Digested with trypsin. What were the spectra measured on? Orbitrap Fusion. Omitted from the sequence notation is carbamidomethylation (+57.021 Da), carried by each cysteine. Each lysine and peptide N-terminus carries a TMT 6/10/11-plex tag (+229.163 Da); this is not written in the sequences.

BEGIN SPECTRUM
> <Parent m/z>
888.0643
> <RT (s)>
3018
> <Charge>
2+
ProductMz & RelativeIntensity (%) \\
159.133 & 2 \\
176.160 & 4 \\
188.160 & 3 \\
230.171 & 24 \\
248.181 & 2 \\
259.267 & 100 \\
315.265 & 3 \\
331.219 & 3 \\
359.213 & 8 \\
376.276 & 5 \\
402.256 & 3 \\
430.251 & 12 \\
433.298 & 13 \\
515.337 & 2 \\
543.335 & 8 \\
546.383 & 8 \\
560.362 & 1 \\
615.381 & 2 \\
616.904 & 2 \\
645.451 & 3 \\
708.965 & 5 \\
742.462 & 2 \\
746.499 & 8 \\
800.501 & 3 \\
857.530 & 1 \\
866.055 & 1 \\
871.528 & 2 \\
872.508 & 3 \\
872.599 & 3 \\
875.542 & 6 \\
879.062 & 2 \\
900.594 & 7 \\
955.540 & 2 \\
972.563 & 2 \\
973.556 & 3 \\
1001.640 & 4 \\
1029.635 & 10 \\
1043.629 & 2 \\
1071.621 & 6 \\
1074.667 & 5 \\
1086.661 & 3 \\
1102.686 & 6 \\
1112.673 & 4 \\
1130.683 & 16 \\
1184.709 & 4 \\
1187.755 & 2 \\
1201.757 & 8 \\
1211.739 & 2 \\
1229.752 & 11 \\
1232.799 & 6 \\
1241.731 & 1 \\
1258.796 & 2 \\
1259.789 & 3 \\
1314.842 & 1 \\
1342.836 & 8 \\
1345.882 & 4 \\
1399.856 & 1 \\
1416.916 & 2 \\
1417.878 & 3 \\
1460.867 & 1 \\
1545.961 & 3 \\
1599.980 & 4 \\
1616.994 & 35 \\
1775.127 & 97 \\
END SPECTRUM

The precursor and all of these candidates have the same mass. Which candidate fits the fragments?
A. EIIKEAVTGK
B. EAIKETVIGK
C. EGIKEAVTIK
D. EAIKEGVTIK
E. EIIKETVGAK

Option B, EAIKETVIGK.

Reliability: 0.99
Peaks accounted for:
1775.127 prec
230.171 tag ion
1130.683 b6
433.298 y2
430.251 b2
1229.752 b7
1029.635 b5
1342.836 b8
359.213 b1
543.335 b3
1201.757 a7
746.499 y5
546.383 y3
900.594 b4
875.542 y6
1232.799 y7
1102.686 a6
708.965 y9(2+)
376.276 y1
1112.673 b6-H2O
1345.882 y8
1001.640 a5
645.451 y4
331.219 a1
402.256 a2
872.599 a4
615.381 b7(2+)
879.062 prec-H2O(2+)
1416.916 y9
1211.739 b7-H2O
515.337 a3
616.904 y7(2+)
857.530 y6-H2O
1314.842 a8
1399.856 b9